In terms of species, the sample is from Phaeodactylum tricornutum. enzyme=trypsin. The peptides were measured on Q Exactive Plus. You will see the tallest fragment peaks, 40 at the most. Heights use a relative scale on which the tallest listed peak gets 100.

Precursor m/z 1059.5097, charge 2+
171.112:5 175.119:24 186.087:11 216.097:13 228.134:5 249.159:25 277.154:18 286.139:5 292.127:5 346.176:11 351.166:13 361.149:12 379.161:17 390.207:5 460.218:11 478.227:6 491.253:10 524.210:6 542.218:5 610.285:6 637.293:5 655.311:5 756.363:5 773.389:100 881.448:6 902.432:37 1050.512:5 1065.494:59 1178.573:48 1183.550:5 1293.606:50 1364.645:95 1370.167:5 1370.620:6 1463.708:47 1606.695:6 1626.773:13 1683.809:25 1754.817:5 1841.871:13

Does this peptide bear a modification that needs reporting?
Negative.

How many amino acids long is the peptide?
Its length is 20 residues.

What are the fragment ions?
ion	m/z
y1 +R	175.119
y4 +TGG	390.207
y5 +T	491.253
y8 +PNA	773.389
y9 +E	902.432
y10 +Y	1065.494
y11 +L	1178.573
y12 +D	1293.606
y13 +A	1364.645
y14 +V	1463.708
y15 +Y	1626.773
y16 +G	1683.809
y17 +A	1754.817
y18 +S	1841.871
b2 +YL	277.154
b6	655.311
y8-NH3	756.363
b3-H2O	346.176
b6-H2O	637.293
a2	249.159
prec-H2O²⁺	1050.512
internal VA	171.112
internal NA	186.087
internal SAG	216.097
internal VAD	286.139
internal AGY	292.127
internal SAGY	379.161

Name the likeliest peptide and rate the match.
YLSAGYVADLYEPNATTGGR
How sure: very high